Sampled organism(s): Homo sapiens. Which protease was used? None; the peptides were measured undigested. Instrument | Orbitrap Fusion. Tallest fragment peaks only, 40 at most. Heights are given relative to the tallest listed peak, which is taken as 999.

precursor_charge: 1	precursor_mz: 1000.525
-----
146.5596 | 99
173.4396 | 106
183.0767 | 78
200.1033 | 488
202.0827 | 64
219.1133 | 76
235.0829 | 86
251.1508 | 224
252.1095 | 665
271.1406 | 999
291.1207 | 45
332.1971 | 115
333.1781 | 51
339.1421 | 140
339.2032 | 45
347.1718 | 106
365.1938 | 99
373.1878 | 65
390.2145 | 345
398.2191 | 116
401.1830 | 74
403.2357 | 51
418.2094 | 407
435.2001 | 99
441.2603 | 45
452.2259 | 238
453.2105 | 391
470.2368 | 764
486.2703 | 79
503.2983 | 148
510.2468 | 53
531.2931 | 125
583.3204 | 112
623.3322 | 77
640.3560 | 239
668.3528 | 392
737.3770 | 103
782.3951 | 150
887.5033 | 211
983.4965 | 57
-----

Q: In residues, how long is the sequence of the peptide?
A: It has 9 residues.

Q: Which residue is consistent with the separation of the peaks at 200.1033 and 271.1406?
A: Spacing 71.0373 -> alanine (A), residue mass 71.0371.

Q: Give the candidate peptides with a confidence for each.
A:
#1 AQAFIHNSL	0.99

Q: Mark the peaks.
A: 333.1781 = y3, 470.2368 = y4, 583.3204 = y5, 200.1033 = b2, 271.1406 = b3, 418.2094 = b4, 531.2931 = b5, 668.3528 = b6, 782.3951 = b7, 452.2259 = y4-18, 453.2105 = y4-17, 401.1830 = b4-17, 390.2145 = a4, 503.2983 = a5, 640.3560 = a6, 983.4965 = prec-17, 202.0827 = int. NS, 219.1133 = int. AF, 251.1508 = int. IH, 252.1095 = int. HN, 332.1971 = int. AFI, 339.1421 = int. HNS, 347.1718 = int. QAF, 365.1938 = int. IHN, 398.2191 = int. FIH

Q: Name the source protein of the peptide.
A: U3 small nucleolar RNA-associated protein NOL7 (NOL7, Q9UMY1), residues 190 to 198.